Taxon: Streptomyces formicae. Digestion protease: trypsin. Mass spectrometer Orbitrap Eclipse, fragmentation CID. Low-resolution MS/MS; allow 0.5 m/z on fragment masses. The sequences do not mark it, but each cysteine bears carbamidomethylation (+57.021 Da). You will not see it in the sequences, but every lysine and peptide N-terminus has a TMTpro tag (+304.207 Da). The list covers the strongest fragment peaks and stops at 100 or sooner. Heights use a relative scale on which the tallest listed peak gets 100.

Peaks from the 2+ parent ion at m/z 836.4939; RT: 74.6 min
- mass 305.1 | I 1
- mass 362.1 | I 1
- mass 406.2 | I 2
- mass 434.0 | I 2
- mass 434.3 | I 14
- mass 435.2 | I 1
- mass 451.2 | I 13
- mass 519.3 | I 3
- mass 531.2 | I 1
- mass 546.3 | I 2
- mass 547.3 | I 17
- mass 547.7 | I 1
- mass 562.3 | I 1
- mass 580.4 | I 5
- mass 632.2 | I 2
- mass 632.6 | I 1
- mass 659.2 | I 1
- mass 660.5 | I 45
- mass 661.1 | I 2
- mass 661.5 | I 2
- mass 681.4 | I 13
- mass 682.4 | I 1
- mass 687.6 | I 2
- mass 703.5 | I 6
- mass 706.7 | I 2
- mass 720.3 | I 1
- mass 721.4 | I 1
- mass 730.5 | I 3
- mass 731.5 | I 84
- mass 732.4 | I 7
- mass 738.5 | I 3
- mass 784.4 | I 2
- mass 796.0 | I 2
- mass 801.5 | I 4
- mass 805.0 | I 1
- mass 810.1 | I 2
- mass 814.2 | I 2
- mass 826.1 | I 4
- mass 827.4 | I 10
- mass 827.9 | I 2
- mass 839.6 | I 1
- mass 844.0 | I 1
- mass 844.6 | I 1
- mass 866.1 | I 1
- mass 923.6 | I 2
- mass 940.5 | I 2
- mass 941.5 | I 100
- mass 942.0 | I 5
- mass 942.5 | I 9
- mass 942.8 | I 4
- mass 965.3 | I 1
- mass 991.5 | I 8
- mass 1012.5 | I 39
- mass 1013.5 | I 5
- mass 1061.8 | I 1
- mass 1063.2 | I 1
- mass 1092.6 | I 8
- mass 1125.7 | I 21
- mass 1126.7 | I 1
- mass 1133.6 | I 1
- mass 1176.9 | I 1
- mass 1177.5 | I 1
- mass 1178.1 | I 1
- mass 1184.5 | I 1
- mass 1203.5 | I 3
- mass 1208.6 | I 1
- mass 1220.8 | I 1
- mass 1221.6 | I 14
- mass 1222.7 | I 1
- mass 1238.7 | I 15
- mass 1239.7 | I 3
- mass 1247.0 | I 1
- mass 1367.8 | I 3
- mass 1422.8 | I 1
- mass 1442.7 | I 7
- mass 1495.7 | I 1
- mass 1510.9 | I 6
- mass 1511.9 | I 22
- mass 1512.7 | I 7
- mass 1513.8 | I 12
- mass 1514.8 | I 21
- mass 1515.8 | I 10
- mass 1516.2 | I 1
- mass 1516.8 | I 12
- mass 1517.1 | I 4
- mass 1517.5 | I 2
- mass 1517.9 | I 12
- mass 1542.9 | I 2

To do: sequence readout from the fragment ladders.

The precursor's neutral mass is 1670.973 Da, given m/z 836.4939 and charge 2+.

y series (read from the C-terminus; start 19.018, water plus a proton):
y1 451.2: +432.2 = K(+304.21)
y2 580.4: +129.2 = E
y3 681.4: +101.0 = T
y5 941.5: +260.1 = a gap that may be E + M, or F + L/I, or L/I + M(+15.99), or P + Y (this step gives no order)
y6 1012.5: +71.0 = A
y7 1125.7: +113.2 = L/I
y8 1238.7: +113.0 = L/I
Difference between MH+ and the last y ion: 433.3 = E with the terminal +304.21

Beginning at a proton (1.007), read the b ions from the N-terminus:
b1 434.3: +433.3 = E with the terminal +304.21
b2 547.3: +113.0 = L/I
b3 660.5: +113.2 = L/I
b4 731.5: +71.0 = A
b6 991.5: +260.0 = a gap that may be E + M, or F + L/I, or L/I + M(+15.99), or P + Y (this step gives no order)
b7 1092.6: +101.1 = T
b8 1221.6: +129.0 = E
Step from the last b ion to MH+ less water: 432.4 = K(+304.21)

That gives ELLA<260.0>TEK; these steps do not settle the rest. Each L may be isoleucine.

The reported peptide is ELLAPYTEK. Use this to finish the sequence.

260.0 = PY (calculated 260.116)
Total: 1670.974 Da calculated, 1670.973 Da from the precursor.

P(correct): 99%
Fragment matches:
- 434.3: b1
- 435.2: b1+i
- 451.2: y1
- 519.3: a2
- 547.3: b2
- 580.4: y2
- 660.5: b3
- 681.4: y3
- 682.4: y3+i
- 703.5: a4
- 731.5: b4
- 732.4: b4+i
- 923.6: y5-H2O
- 941.5: y5
- 991.5: b6
- 1012.5: y6
- 1013.5: y6+i
- 1092.6: b7
- 1125.7: y7
- 1126.7: y7+i
- 1221.6: b8
- 1222.7: b8+i
- 1238.7: y8
- 1239.7: y8+i